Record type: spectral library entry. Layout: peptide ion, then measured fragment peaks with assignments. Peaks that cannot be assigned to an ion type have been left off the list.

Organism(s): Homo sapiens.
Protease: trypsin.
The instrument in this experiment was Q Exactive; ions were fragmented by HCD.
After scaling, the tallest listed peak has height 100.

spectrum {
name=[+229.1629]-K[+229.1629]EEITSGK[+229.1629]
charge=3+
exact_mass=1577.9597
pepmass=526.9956
peak       MZ         I          label
1          230.171    100        whole tag
2          358.740    18         b2²⁺
3          376.277    47         y1
4          423.262    52         b3²⁺
5          433.299    20         y2
6          479.804    21         b4²⁺
7          520.330    26         y3
8          621.379    35         y4
9          992.552    6          y7
}
Confidence: very strong

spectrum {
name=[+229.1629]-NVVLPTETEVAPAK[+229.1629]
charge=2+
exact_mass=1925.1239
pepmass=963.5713
peak       MZ         I          label
1          230.170    83         whole tag
2          316.216    6          a1
3          344.213    38         b1
4          376.275    62         y1
5          415.286    18         a2
6          429.304    5          y2-H2O
7          443.281    45         b2
8          514.354    6          a3
9          526.356    5          y3-H2O
10         542.350    71         b3
11         544.365    100        y3
12         558.238    2          internal PTETE
13         615.402    28         y4
14         627.442    4          a4
15         655.435    60         b4
16         657.310    4          internal PTETEV
17         714.473    8          y5
18         843.506    4          y6
19         944.569    7          y7
20         1271.703   34         y10
21         1384.802   7          y11
}
Confidence: very strong